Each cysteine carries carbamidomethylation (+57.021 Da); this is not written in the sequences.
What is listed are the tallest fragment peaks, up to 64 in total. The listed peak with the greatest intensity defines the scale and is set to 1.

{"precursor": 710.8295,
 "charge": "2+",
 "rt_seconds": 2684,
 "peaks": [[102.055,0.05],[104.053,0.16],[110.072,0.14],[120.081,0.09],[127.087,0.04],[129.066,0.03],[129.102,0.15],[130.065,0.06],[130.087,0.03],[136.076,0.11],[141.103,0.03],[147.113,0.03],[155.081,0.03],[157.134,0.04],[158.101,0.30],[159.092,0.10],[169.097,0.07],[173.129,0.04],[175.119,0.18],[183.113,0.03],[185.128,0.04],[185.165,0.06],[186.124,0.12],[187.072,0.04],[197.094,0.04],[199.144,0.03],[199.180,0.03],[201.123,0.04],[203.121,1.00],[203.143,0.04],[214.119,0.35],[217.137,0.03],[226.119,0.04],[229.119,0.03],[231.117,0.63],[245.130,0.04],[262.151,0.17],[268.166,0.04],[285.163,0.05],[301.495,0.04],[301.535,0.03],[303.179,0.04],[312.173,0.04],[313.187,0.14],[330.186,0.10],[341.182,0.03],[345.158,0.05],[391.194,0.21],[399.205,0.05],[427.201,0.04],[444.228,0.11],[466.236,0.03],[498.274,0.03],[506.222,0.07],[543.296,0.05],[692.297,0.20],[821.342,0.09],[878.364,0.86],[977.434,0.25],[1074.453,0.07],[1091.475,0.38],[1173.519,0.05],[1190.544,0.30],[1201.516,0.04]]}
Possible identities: none found
Observed mass: 1419.644 Da

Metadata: The origin of the sample is Streptomyces peucetius subsp. caesius. Proteins were proteolysed with trypsin. The measurements used Q Exactive HF as the mass spectrometer and HCD for fragmentation.